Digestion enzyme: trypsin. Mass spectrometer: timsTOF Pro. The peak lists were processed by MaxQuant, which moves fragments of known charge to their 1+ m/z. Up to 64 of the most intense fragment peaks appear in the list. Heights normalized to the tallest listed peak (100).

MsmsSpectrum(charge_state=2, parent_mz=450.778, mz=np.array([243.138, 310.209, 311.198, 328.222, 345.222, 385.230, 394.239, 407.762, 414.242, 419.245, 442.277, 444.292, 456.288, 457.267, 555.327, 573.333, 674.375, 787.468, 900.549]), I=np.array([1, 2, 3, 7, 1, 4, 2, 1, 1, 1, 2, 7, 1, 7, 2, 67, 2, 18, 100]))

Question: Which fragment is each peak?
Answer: y3 345.22 | y4 444.29 | y5 573.33 | y6 787.47 | y6^2 394.24 | b2 328.22 | b3 457.27 | b6^2 385.23 | y5-18 555.33 | b2-18 310.21 | b2-17 311.20 | prec 900.55

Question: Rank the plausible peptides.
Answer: {"LK[hydroxyisobutyryl]EVGRI": "90%"}

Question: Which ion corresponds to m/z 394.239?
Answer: Peak at m/z 394.239, assigned y6^2: the last 6 residues (KEVGRI), charge 2+.

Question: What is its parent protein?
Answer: Electron transfer flavoprotein subunit beta (Etfb, Q9DCW4), residues 249 to 255.

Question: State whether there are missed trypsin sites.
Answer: 1 (after R6).